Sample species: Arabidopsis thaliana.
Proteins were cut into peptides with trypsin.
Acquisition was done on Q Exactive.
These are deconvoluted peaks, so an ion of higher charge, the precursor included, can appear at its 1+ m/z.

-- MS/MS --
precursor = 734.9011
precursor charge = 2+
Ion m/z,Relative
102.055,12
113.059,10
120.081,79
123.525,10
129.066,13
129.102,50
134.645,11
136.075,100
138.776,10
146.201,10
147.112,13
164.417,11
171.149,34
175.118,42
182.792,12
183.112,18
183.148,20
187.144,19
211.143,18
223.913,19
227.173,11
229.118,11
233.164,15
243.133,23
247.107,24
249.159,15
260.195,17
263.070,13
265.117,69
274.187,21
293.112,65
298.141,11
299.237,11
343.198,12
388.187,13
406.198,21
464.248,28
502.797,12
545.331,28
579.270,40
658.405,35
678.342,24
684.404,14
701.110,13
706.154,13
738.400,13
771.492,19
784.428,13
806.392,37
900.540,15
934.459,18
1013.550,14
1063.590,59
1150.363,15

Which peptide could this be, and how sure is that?
1. EYLYEILGEVIK (99%)

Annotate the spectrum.
102.055 a1; 129.102 y1-H2O; 136.075 immonium Y; 147.112 y1; 260.195 y2; 265.117 a2; 293.112 b2; 388.187 b3-H2O; 406.198 b3; 545.331 y5; 658.405 y6; 771.492 y7; 900.540 y8; 1063.590 y9